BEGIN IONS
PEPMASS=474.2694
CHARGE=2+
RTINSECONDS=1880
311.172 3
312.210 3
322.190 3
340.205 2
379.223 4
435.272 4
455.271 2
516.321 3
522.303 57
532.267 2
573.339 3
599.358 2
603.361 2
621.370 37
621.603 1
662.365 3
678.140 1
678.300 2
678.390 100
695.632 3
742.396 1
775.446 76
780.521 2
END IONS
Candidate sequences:
1. ATPGVSLFR - 0.99
Calculated monoisotopic mass: 946.5236 Da | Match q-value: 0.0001 | Protein's organism: Caulobacter vibrioides
Fragment assignments: y2 (322.190); y3 (435.272); y4 (522.303); y5 (621.370); y6 (678.390); y7 (775.446); y5-H2O (603.361); y7-H2O++ (379.223)

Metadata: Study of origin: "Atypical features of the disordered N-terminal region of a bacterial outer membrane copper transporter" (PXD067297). The sample analysed here came from Caulobacter vibrioides NA1000. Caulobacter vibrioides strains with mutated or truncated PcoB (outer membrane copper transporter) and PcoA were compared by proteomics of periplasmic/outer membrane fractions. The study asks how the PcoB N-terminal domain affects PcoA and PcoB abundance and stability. Sample conditions: strain: NA1000; medium: PYE. Protein digestion was performed with trypsin. The mass spectrometer used for acquisition was timsTOF Pro.